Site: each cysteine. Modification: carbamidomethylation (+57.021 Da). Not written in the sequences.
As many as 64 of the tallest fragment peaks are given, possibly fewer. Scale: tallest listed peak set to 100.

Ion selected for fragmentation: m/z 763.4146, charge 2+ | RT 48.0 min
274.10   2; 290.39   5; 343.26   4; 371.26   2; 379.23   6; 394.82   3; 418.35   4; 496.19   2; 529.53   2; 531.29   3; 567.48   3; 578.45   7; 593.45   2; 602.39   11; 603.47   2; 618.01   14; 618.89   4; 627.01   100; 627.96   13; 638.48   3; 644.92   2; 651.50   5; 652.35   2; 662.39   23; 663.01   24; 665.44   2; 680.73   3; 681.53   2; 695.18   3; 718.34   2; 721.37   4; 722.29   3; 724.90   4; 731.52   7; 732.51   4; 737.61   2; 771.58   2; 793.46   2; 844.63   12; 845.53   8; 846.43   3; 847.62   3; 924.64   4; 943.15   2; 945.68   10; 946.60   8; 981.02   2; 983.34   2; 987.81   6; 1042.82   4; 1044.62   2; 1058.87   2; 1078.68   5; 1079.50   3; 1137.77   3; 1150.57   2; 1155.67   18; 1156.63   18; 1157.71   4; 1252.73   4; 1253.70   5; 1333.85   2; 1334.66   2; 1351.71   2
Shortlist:
- SDAPPLTLEAIKDR, 0.99
Molecular formula: C66H112N18O23
Calculated monoisotopic mass: 1524.8148 Da
Share of listed intensity explained: 61%
Backbone bonds with an ion: 11 of 13
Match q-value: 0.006
Measured neutral mass: 1524.815 Da
Residues the ladder does not order: S1-D2, D13-R14
What each peak is:
  274.10 b3
  290.39 y2
  343.26 a4
  371.26 b4
  418.35 y3
  531.29 y4
  578.45 y10^2
  602.39 y5
  603.47 y5 isotope
  618.01 y11-H2O^2
  627.01 y11^2
  662.39 y12^2
  731.52 y6
  844.63 y7
  845.53 y7 isotope
  924.64 b9
  945.68 y8
  946.60 y8 isotope
  1058.87 y9
  1137.77 y10-H2O
  1155.67 y10
  1252.73 y11
  1333.85 b13-H2O
  1334.66 b13-NH3

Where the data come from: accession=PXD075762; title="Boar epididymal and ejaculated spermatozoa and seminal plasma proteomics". The sample was prepared from Sus scrofa domesticus. Conditions of this sample: strain: Pietrain; material: ejaculated spermatozoa; health: mature fertile; fraction: gel band 19; extract: SDS extraction, SDS-PAGE in-gel tryptic digest. Proteolytic enzyme: trypsin. Fragmentation was carried out by CID, with LTQ Orbitrap Velos as the instrument. Fragment tolerance: 0.5 m/z.